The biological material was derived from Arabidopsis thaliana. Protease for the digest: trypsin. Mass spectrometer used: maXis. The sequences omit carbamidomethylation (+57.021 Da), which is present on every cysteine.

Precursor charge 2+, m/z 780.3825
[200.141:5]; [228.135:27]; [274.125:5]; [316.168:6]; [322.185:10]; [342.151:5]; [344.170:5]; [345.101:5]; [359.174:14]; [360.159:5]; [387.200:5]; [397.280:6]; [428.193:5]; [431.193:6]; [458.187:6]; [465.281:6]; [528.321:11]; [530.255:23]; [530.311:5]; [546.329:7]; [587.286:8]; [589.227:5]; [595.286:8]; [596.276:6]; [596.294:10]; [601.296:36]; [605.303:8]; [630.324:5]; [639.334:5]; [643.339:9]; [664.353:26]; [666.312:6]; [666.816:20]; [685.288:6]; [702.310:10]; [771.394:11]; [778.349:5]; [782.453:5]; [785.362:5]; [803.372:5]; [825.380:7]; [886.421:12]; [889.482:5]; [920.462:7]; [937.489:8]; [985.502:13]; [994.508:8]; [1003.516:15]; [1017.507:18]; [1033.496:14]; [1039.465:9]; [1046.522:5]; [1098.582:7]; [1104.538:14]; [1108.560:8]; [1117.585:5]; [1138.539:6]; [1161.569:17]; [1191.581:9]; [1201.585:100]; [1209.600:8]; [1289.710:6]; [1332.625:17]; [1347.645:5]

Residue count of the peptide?
Number of residues: 13.

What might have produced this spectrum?
NIMPAFDQLPEER - confident

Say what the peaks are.
m/z 200.141: a2
m/z 228.135: b2
m/z 316.168: int(PAF)
m/z 342.151: b3-NH3
m/z 359.174: b3
m/z 431.193: int(PAFD)
m/z 530.255: y4
m/z 601.296: y10^2
m/z 643.339: y5
m/z 666.816: y11^2
m/z 771.394: y6
m/z 886.421: y7
m/z 1033.496: y8
m/z 1104.538: y9
m/z 1201.585: y10
m/z 1332.625: y11

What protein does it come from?
(thale cress) hypothetical protein (AT9943_LOCUS2421, A0A7G2DTN6), residues 282 to 294; the same sequence is also encoded elsewhere (other genes: 5).

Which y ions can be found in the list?
y4, y5, y6, y7, y8, y9, y10 and y11.

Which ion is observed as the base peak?
The peak at m/z 1201.585 is y10: the last 10 residues (PAFDQLPEER), charge 1+.

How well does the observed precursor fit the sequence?
That is an error of +3.5 ppm, since the calculated m/z is 780.3798.